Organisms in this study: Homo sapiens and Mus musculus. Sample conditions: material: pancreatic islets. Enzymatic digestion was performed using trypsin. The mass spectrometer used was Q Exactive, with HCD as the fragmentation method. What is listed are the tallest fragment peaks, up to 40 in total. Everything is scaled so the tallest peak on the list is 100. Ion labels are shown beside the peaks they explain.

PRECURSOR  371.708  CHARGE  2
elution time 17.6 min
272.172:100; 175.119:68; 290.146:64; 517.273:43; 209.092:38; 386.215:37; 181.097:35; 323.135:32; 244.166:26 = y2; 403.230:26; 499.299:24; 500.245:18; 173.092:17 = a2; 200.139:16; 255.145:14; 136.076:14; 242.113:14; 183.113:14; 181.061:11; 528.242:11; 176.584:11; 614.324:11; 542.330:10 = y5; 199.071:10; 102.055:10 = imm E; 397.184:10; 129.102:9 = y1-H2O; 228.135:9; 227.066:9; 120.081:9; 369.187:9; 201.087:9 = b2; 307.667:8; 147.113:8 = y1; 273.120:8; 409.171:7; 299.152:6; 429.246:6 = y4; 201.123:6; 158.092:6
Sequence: AELANPK
Probability: 0.90
Mods: none | From protein: Dehydrogenase/reductase SDR family member 9 (DHRS9, Q9BPW9) | Position in protein: 311-317 | Taxon: Homo sapiens | Neutral mass: 741.401 Da | Order taken from the database: A1-E2, A4-N5